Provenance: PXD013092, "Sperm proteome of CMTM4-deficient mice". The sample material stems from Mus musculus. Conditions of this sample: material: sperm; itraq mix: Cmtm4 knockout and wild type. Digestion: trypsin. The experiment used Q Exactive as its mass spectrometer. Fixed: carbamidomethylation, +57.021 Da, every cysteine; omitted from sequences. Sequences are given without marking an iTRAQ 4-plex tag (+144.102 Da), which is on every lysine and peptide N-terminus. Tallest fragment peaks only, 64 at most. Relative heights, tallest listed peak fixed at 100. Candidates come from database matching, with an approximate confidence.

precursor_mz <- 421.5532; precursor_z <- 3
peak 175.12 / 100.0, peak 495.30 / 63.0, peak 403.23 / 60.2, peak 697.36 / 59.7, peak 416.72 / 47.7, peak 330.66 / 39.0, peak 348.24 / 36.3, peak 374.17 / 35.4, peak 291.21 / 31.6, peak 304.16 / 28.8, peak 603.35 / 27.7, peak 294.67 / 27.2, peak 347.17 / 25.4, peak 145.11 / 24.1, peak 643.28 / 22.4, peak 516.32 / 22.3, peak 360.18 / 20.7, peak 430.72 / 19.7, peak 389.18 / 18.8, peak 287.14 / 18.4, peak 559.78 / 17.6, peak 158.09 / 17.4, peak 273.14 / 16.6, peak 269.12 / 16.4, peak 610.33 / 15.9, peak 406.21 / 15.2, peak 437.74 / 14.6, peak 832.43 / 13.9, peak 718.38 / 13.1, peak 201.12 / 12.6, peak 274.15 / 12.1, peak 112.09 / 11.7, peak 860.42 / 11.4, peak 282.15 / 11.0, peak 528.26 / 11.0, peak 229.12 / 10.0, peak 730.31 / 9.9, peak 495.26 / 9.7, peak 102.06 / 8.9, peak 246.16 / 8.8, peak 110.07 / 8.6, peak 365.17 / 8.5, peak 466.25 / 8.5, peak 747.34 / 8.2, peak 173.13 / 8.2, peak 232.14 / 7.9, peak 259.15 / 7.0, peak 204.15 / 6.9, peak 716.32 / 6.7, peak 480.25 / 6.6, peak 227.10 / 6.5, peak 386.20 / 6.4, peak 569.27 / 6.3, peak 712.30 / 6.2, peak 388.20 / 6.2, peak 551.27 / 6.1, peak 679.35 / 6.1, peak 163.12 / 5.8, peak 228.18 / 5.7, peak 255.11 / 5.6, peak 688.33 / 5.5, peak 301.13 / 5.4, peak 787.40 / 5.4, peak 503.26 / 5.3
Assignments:
Imm-E: 102.06
Imm-R-NH3: 112.09
intact tag: 145.11
y1-NH3: 158.09
internal SL-CO: 173.13
y1: 175.12
internal SL: 201.12
internal VE: 229.12
a1: 246.16
b3++: 273.14
b1: 274.15
y2-NH3: 287.14
y2: 304.16
b4++: 330.66
b5-H2O++: 365.17
b5++: 374.17
y3-NH3: 386.20
b2: 389.18
y3: 403.23
b6++: 430.72
y7++: 437.74
b7++: 480.25
y8++: 495.26
y4: 516.32
b3-NH3: 528.26
y5: 603.35
b4-NH3: 643.28
y6: 718.38
b5-NH3: 730.31
b5: 747.34
a6: 832.43
b6: 860.42
Match: EDRDSLVER
Confidence in the match: confident
Alternatives: none
Calculated monoisotopic mass: 1261.6384 Da
Error: -0.5 ppm
Matched intensity: 56%
Cleavages seen: 8 of 8
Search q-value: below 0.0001
From protein: Outer dense fiber protein 2 (Odf2, A3KGV1)
Organism: Mus musculus
Observed mass: 1261.638 Da
Order not shown by the fragments: none